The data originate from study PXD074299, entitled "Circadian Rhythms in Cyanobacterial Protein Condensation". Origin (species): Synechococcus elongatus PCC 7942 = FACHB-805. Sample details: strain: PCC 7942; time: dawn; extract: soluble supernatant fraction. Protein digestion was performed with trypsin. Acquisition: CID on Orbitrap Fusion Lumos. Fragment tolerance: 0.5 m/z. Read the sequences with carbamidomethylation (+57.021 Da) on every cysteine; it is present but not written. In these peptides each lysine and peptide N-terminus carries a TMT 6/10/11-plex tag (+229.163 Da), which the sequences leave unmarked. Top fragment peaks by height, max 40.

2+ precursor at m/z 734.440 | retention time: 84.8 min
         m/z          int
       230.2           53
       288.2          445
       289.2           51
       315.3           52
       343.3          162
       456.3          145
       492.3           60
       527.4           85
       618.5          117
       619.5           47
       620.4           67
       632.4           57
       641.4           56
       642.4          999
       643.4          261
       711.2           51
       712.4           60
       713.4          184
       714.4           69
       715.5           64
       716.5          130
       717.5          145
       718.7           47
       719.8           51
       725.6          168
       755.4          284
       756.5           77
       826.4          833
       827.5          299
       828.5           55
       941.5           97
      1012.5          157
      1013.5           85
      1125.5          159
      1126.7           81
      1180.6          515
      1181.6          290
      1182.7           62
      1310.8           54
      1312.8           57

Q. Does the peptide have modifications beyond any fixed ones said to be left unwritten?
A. No, nothing to report.

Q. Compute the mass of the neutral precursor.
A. M = (m/z − 1.00728) × 2 = 1466.865 Da.

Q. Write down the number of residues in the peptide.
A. 11 residues.

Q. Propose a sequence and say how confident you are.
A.
* LLADLPVNDLR (prob. 99%)

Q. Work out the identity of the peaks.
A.
* 288.2 = y2
* 315.3 = a1
* 343.3 = b1
* 456.3 = b2
* 527.4 = b3
* 642.4 = b4
* 643.4 = b4 isotope
* 713.4 = y6
* 714.4 = y6 isotope
* 725.6 = p-H2O(2+)
* 755.4 = b5
* 756.5 = b5 isotope
* 826.4 = y7
* 827.5 = y7 isotope
* 941.5 = y8
* 1012.5 = y9
* 1013.5 = y9 isotope
* 1125.5 = y10
* 1126.7 = y10 isotope
* 1180.6 = b9
* 1181.6 = b9 isotope